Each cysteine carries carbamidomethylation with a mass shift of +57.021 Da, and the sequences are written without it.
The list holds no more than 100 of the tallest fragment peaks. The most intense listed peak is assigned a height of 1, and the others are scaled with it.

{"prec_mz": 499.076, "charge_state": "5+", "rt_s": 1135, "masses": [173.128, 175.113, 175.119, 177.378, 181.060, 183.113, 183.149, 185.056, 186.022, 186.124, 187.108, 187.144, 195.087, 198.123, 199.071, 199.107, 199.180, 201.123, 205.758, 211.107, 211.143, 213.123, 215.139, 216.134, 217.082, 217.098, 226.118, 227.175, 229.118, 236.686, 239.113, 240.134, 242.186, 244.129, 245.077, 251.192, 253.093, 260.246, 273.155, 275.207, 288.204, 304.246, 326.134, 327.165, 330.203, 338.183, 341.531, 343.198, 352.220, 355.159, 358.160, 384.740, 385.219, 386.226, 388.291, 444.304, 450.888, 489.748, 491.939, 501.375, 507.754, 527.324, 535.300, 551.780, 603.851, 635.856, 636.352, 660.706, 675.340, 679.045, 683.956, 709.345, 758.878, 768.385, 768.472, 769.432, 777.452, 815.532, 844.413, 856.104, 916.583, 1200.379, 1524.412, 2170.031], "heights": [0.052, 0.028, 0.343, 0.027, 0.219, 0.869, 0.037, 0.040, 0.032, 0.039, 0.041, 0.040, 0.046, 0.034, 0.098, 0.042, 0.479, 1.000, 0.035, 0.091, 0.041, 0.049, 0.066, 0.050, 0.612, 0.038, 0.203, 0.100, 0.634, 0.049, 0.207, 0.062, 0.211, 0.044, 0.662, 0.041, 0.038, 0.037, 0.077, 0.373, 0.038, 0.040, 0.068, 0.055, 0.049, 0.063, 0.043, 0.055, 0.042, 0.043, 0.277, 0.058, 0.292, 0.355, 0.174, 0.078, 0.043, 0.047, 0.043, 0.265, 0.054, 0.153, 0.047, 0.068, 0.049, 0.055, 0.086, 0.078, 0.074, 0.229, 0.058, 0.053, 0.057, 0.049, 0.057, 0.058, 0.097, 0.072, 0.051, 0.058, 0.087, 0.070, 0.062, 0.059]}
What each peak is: 275.207: y2+, 388.291: y3+, 501.375: y4+, 251.192: y4++, 815.532: y8+, 916.583: y9+, 527.324: y10++, 777.452: y15++, 679.045: y20+++, 229.118: b2+, 358.160: b3+, 211.107: b2-H2O+, 201.123: a2+, 226.118: VGS-H2O internal, 244.129: VGS internal, 338.183: VTH internal, 343.198: VGSV internal
Putative peptide: LDEVGSVTHDVTGKHTGASVLLKK (highly likely, 90%)
Modifications: none; Formula: C108H183N31O36; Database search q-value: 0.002; Source protein: Small ribosomal subunit protein uS5 (rpsE, C7GCY7); Position in protein: 78-101; Observed mass: 2490.344 Da

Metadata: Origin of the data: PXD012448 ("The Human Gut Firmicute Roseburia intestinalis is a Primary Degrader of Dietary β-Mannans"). organism=Roseburia intestinalis L1-82. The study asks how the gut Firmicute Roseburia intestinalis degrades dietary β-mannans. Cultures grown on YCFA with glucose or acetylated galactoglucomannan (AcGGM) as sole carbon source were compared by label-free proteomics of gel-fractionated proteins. Experimental condition: strain: L1-82; genome: PRJNA30005; medium: YCFA with 0.5% acetylated galactoglucomannan; time: mid-exponential phase. Enzymatic digestion was performed using trypsin. How were the spectra acquired? On Q Exactive, using HCD.